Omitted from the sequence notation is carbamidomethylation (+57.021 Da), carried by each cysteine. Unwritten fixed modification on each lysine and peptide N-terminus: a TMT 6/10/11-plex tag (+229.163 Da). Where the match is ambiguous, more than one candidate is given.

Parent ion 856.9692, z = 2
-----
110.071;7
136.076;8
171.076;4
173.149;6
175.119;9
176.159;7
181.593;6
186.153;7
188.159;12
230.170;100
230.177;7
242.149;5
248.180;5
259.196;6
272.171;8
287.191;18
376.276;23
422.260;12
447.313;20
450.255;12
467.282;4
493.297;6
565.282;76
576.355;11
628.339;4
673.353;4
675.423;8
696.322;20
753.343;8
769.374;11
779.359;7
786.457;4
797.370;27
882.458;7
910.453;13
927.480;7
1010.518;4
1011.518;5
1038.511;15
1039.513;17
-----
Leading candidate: GYDMTLQVEAK, probability 0.99
Mods: only the fixed ones; Molecular formula: C70[13C]8H127N15[15N]2O23S; Share of listed intensity explained: 79%; Cleavages seen: 10 of 10; Precursor neutral mass: 1711.924 Da; Residues the ladder does not order: none
Interpreted peaks:
230.170 → whole tag
565.282 → b3
797.370 → b5
376.276 → y1
447.313 → y2
696.322 → b4
287.191 → b1
1039.513 → b7 M+1
1038.511 → b7
910.453 → b6
450.255 → b2
422.260 → a2
769.374 → a5
576.355 → y3
675.423 → y4
136.076 → immonium Y
779.359 → b5-H2O
882.458 → a6
259.196 → a1
242.149 → int(LQ)
1010.518 → a7
786.457 → y5-NH3

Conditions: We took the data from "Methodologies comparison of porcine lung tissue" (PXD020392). Source organism: Sus scrofa domesticus. Sample conditions: material: lung tissue; tmt mix: control and hydrogen sulfide inhalation lung samples; fraction: fraction 4. The peptides come from proteins digested with trypsin. Instrument used: Orbitrap Fusion Lumos. Fragmentation used: HCD.